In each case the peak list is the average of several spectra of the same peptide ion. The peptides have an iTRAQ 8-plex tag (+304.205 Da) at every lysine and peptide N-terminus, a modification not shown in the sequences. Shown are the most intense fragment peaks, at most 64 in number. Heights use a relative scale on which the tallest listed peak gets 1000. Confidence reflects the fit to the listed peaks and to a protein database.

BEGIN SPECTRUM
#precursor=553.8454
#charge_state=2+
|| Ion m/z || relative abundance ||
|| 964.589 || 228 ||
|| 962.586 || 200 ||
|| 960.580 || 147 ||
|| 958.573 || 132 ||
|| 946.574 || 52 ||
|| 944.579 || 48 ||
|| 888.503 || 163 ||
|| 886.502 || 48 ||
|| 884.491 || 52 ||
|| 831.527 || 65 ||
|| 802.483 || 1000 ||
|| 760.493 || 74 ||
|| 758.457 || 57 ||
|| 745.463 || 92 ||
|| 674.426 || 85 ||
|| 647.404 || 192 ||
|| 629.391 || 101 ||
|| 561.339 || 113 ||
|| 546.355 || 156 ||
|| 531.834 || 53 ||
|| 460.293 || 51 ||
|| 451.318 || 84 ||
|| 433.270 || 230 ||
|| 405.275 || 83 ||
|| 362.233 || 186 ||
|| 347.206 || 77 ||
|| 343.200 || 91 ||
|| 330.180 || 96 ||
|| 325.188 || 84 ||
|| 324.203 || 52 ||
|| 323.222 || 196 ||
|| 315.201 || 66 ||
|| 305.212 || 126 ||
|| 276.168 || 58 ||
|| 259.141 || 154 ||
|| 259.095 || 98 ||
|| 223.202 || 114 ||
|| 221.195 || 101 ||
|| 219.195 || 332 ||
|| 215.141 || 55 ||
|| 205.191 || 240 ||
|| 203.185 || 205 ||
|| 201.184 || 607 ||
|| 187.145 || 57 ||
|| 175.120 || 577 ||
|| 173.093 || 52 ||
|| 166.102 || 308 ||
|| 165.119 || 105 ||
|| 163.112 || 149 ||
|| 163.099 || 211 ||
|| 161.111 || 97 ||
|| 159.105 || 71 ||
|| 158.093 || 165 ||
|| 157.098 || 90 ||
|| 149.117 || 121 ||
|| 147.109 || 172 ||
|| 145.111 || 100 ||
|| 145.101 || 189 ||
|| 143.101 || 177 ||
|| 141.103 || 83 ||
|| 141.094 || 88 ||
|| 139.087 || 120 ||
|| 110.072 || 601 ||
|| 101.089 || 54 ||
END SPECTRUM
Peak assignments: y1 +R (175.120) | y2 +T (276.168) | y3 +A (347.206) | y4 +I (460.293) | y5 +T (561.339) | y6 +I (674.426) | y7 +A (745.463) | b1 +G (362.233) | b2 +A (433.270) | b3 +I (546.355) | b4 +T (647.404) | b5 +I (760.493) | b6 +A (831.527) | y1-NH3 (158.093) | y2-NH3 (259.141) | y3-NH3 (330.180) | b4-H2O (629.391) | a2 (405.275) | intact tag (305.212)
Best hit: GAITIATR
Est. probability: 0.99
Modifications: only the fixed ones | Monoisotopic mass: 1105.6762 Da | Backbone bonds with an ion: 7 of 7 | Residues the ladder does not order: none

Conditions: Sample origin: Escherichia coli. Peptide fragmentation: HCD.